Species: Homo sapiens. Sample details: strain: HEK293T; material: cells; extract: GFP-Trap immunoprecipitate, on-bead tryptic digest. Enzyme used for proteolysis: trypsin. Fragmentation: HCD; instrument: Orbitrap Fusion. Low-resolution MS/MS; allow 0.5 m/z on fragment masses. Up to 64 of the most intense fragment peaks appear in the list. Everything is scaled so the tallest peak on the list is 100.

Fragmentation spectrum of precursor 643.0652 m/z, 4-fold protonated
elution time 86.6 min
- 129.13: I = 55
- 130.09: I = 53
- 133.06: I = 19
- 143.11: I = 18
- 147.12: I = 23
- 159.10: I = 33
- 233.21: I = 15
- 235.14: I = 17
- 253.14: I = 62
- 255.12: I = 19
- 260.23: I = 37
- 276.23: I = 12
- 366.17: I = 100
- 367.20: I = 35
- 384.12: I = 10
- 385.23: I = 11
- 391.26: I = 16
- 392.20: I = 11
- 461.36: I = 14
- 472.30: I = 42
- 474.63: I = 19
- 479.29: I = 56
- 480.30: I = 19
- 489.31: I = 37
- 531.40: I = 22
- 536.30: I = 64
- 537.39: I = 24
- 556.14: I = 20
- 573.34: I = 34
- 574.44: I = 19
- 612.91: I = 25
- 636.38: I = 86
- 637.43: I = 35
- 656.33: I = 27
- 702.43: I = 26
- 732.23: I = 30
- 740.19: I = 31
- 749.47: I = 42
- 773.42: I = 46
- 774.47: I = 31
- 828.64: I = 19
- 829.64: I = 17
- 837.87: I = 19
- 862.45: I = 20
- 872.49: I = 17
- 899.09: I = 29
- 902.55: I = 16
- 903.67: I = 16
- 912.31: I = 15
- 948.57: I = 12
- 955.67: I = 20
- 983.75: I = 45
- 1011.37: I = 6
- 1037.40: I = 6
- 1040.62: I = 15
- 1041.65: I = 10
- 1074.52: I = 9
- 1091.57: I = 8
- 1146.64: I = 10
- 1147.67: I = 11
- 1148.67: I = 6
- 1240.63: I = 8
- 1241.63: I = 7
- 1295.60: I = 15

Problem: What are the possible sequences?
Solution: DHLIGPNDNDFGKYSFLFKDLN
How sure: secure, 99%

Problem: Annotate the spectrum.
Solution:
mz,ion
133.06,y1
235.14,b2-H2O
253.14,b2
366.17,b3
367.20,b3 13C
461.36,b4-H2O
472.30,y4-NH3
479.29,b4
480.30,b4 13C
489.31,y4
536.30,b5
537.39,b5 13C
636.38,y5
637.43,y5 13C
740.19,y12++
749.47,y6
773.42,y20+++
828.64,b15-H2O++
837.87,b15++
862.45,b8
912.31,y15++
983.75,y8
1074.52,b10-NH3
1091.57,b10
1146.64,y9
1295.60,b12

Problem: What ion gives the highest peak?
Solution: Identity of m/z 366.17: b3 - the first 3 residues (DHL), charge 1+.

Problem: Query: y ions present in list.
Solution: y1, y4, y5, y6, y8, y9, y12, y15 and y20.

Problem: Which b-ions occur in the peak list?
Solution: b2, b3, b4, b5, b8, b10, b12 and b15.

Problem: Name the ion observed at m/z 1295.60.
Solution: m/z 1295.60 = b12; the first 12 residues (DHLIGPNDNDFG), charge 1+.